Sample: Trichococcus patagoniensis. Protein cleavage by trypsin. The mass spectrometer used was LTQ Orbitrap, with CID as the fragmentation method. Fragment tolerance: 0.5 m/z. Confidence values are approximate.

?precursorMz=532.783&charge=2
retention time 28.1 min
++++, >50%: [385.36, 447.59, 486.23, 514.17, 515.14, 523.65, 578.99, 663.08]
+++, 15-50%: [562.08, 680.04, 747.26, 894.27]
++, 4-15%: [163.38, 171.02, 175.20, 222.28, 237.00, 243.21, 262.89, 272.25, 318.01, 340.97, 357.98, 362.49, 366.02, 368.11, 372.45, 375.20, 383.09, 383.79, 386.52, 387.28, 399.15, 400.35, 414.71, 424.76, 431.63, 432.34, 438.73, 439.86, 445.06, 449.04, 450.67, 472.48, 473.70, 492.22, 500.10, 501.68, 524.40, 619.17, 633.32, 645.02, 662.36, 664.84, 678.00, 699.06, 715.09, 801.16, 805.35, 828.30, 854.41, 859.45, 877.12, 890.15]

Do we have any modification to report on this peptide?
Yes, it is modified: oxidation on M3.

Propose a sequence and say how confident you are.
GIM[+15.9949]NFTPIR (0.99)

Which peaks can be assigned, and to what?
- 175.20: y1
- 385.36: y3
- 486.23: y4
- 633.32: y5
- 747.26: y6
- 894.27: y7
- 447.59: y7^2
- 171.02: b2
- 318.01: b3
- 578.99: b5
- 680.04: b6
- 890.15: b8
- 368.11: y3-NH3
- 438.73: y7-H2O^2
- 562.08: b5-NH3
- 523.65: precursor-H2O^2
- 386.52: y3 iso1